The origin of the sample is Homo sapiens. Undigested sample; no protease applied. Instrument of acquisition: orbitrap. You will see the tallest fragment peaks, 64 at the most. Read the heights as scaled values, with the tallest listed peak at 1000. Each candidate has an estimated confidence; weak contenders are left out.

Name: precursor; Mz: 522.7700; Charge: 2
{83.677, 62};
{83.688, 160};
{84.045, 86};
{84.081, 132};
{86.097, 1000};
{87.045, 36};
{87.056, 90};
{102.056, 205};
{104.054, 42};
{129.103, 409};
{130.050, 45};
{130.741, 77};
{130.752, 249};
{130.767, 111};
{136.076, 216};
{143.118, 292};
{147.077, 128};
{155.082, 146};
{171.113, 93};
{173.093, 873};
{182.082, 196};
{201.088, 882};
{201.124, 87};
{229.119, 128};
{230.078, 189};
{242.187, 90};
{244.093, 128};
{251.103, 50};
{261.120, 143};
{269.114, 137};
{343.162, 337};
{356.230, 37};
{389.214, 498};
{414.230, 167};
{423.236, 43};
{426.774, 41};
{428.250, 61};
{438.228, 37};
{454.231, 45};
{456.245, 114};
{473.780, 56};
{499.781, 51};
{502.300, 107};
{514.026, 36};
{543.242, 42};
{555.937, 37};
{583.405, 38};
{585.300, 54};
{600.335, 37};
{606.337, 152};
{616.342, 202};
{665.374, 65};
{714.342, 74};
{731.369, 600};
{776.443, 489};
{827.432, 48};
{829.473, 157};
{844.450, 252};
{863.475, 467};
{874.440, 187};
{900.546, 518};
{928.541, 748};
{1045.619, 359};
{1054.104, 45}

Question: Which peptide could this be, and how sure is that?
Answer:
1) AEIDNIKNQ (prob. 0.99)

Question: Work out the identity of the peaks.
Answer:
86.097	L/I immonium
201.088	b2
173.093	a2
731.369	y6
389.214	y3
343.162	internal IDN
844.450	y7
102.056	E immonium
616.342	y5
261.120	y2
84.081	K-NH3 immonium
244.093	y2-NH3
147.077	y1
456.245	internal IDNI
502.300	y4
87.056	N immonium
84.045	E-H2O immonium
714.342	y6-NH3
827.432	y7-NH3
130.050	y1-NH3
543.242	b5
356.230	internal NIK